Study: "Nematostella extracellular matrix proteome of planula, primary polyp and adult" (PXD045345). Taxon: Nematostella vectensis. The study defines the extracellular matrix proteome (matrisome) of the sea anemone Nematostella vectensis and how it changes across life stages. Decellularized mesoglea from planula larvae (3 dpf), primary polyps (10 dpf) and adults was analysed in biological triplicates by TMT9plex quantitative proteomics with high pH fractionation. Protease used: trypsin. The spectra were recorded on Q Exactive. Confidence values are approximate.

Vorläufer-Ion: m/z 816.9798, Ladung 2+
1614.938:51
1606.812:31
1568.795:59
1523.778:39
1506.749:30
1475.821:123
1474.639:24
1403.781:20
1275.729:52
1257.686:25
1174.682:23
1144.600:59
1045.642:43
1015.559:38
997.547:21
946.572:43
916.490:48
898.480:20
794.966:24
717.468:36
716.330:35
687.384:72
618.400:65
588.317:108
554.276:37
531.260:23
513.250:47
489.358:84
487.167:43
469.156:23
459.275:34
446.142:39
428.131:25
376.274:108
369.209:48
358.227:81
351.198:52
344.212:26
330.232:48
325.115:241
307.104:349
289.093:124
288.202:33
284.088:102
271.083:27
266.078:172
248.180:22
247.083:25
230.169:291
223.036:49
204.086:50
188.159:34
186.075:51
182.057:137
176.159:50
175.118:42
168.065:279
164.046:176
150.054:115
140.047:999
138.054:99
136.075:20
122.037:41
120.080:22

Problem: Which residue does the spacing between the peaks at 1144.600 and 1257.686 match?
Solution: Taking the difference yields 113.086, in agreement with leucine or isoleucine (L/I), residue mass 113.084.

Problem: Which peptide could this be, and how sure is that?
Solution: [TMT6plex]-QTEVQTVELK[TMT6plex]
How sure: 99%
Could also be: nothing close

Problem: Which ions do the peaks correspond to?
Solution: {"y1 +K[TMT6plex]": 376.274, "y2 +L": 489.358, "y3 +E": 618.400, "y4 +V": 717.468, "y6 +QT": 946.572, "y7 +V": 1045.642, "y8 +E": 1174.682, "y9 +T": 1275.729, "b1 +[TMT6plex]-Q": 358.227, "b2 +T": 459.275, "b3 +E": 588.317, "b4 +V": 687.384, "b6 +QT": 916.490, "b7 +V": 1015.559, "b8 +E": 1144.600, "b9 +L": 1257.686, "b6-H2O": 898.480, "b7-H2O": 997.547, "a1": 330.232, "whole tag": 230.169}

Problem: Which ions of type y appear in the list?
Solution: y1, y2, y3, y4, y6, y7, y8 and y9.